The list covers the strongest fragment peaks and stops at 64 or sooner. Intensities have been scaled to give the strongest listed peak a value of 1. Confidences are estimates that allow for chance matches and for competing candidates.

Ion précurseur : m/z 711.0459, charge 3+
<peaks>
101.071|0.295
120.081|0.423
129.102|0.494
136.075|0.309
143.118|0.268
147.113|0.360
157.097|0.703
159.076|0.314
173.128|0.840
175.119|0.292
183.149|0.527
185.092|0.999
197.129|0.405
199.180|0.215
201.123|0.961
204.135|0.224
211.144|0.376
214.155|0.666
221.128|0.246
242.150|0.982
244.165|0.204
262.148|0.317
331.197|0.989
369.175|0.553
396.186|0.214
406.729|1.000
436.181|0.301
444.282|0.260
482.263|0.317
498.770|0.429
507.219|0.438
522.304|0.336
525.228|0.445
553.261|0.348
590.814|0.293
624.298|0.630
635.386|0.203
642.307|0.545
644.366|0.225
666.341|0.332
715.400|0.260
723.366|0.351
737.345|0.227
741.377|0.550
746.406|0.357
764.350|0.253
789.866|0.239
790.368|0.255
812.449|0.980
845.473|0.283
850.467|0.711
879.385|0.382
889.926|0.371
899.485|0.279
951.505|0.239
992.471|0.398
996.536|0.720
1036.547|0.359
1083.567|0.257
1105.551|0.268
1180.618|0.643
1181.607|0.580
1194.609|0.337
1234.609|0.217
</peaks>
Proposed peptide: ESGPTAVVPLPSPSPAAEIPSK 99%
Mass error: -2.3 ppm
Bonds covered: 12 of 21
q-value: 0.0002
Protein match: Low-density lipoprotein receptor-related protein 2 (LRP2, F6ZGI6)
Neutral mass: 2130.116 Da
Assignments:
  147.113 y1+
  331.197 y3+
  444.282 y4+
  644.366 y6+
  715.400 y7+
  812.449 y8+
  406.729 y8++
  899.485 y9+
  996.536 y10+
  498.770 y10++
  1083.567 y11+
  1180.618 y12+
  590.814 y12++
  642.307 b7+
  741.377 b8+
  951.505 b10+
  129.102 y1-H2O+
  157.097 y3-H2O++
  525.228 b6-H2O+
  624.298 b7-H2O+
  723.366 b8-H2O+
  369.175 int. PSPS
  482.263 int. PAAEI
  553.261 int. PSPAAE

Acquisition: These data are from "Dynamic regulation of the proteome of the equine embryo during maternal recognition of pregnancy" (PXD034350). The biological source of the sample is Equus caballus. Experimental condition: material: embryo (conceptus). The sample was digested using trypsin. Mass spectrometer Q Exactive HF, fragmentation HCD.